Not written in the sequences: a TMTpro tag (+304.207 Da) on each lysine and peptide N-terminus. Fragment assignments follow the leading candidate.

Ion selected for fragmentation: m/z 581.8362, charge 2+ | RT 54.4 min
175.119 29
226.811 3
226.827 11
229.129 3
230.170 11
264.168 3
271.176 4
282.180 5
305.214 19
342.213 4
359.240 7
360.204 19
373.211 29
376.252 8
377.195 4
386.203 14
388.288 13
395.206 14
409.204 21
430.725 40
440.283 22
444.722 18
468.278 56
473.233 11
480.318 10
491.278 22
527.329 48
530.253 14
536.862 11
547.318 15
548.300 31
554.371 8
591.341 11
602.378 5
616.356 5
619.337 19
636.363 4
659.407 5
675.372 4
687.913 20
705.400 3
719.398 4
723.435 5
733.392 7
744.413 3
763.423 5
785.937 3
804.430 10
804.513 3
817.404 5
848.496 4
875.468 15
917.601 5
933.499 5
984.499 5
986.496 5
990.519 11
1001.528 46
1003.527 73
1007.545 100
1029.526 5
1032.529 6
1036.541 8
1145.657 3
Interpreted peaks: y1 +R = 175.119; y3 +AL = 359.240; y5 +WA = 616.356; y6 +Q = 744.413; b2 +NQ = 547.318; b3 +W = 733.392; b4 +A = 804.430; b5 +A = 875.468; y2-NH3 = 271.176; y3-NH3 = 342.213; a3 = 705.400; cleaved tag = 305.214
Peptide: NQWAALR
Probability: 0.90
Modified residues: only the fixed ones
Error: -0.1 ppm
Share of listed intensity explained: 13%

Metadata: Protease used: trypsin. Run on Orbitrap Fusion Lumos.